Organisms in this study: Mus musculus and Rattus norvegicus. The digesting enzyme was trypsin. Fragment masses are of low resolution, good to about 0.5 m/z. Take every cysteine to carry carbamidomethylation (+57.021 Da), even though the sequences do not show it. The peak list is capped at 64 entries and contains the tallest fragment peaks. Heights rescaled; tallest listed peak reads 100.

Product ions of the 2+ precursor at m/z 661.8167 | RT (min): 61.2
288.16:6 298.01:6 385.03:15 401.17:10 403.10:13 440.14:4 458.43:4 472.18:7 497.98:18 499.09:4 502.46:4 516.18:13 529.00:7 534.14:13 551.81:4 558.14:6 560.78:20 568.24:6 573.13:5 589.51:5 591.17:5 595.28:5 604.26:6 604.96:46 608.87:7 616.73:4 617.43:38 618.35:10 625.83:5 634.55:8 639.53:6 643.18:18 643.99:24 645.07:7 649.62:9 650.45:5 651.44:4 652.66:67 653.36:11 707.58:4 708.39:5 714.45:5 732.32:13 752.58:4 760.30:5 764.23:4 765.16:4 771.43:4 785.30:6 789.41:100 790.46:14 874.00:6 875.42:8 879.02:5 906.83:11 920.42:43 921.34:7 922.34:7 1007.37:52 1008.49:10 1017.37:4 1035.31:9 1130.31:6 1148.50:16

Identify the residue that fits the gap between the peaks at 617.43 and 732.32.
It works out to 114.89, which fits aspartate (D) (residue mass 115.03).

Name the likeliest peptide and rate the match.
DSLSMGDDTLLR
Probability correct: 99%
Alternative assignments: n/a

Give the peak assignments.
401.17: y(3) | 617.43: y(5) | 732.32: y(6) | 789.41: y(7) | 920.42: y(8) | 1007.37: y(9) | 560.78: y(10)^2 | 604.26: y(11)^2 | 403.10: b(4) | 534.14: b(5) | 591.17: b(6) | 1035.31: b(10) | 1148.50: b(11) | 771.43: y(7)-H2O | 298.01: b(3)-H2O | 385.03: b(4)-H2O | 516.18: b(5)-H2O | 573.13: b(6)-H2O | 1017.37: b(10)-H2O | 652.66: p-H2O^2 | 618.35: y(5) M+1 | 790.46: y(7) M+1 | 921.34: y(8) M+1 | 1008.49: y(9) M+1

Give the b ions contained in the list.
b4, b5, b6, b10 and b11.